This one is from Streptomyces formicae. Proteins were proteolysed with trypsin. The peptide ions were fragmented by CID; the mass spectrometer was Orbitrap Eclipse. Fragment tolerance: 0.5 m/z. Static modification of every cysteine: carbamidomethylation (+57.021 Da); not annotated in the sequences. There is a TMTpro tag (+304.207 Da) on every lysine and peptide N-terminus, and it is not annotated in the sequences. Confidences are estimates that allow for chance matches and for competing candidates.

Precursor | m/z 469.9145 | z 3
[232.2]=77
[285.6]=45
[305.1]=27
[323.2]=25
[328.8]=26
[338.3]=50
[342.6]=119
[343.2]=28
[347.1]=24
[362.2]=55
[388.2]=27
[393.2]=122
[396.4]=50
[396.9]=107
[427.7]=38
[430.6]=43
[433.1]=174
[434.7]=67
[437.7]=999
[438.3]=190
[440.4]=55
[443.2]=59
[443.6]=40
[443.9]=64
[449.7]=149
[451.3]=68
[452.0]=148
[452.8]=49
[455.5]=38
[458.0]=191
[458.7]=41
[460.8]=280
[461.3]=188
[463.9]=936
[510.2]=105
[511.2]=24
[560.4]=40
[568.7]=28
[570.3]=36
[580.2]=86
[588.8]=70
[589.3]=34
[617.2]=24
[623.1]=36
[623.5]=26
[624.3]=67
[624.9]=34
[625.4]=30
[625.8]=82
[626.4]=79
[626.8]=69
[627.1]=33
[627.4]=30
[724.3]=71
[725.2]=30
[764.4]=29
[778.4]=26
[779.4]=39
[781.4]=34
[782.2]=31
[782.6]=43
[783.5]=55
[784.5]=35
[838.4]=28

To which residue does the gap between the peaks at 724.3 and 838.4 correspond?
Gap 114.1: asparagine (N), residue mass 114.0.

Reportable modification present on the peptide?
No, nothing to report.

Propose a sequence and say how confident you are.
- QHNTLYDGR	99%

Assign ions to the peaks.
232.2 y2; 342.6 b3(2+); 347.1 y3; 393.2 b4(2+); 433.1 b1; 449.7 b5(2+); 463.9 prec-H2O(3+); 510.2 y4; 511.2 y4 13C; 570.3 b2; 580.2 b7-NH3(2+) or b7-H2O(2+); 724.3 y6; 725.2 y6 13C; 838.4 y7

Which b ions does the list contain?
b1, b2, b3, b4 and b5.

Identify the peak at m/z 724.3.
For m/z 724.3, the assignment is y6: the last 6 residues (TLYDGR), charge 1+.

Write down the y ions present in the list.
y2, y3, y4, y6 and y7.

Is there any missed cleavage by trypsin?
Zero missed sites.